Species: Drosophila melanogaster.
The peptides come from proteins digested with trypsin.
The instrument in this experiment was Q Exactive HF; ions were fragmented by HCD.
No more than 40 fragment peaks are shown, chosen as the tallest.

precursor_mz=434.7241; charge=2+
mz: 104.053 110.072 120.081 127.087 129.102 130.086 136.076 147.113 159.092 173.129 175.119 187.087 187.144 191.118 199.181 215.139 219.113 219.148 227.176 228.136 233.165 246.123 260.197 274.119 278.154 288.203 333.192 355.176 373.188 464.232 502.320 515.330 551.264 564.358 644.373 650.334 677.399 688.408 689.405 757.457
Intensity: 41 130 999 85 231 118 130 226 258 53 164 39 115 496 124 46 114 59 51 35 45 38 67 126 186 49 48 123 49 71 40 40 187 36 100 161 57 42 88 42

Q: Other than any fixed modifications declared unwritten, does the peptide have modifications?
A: None to report.

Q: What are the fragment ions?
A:
* 147.113 = y1
* 278.154 = y2
* 464.232 = y3
* 551.264 = y4
* 650.334 = y5
* 219.113 = b2
* 129.102 = y1-18
* 130.086 = y1-17
* 191.118 = a2
* 246.123 = internal SW-28
* 274.119 = internal SW
* 355.176 = internal VSW-18
* 373.188 = internal VSW
* 104.053 = imm M
* 120.081 = imm F
* 159.092 = imm W

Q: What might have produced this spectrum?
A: AFVSWMK
Confidence in the match: 99%
Next best: nothing close

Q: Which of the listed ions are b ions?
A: b2.

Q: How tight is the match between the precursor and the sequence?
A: m/z (calc) = 434.7229; error = +2.7 ppm.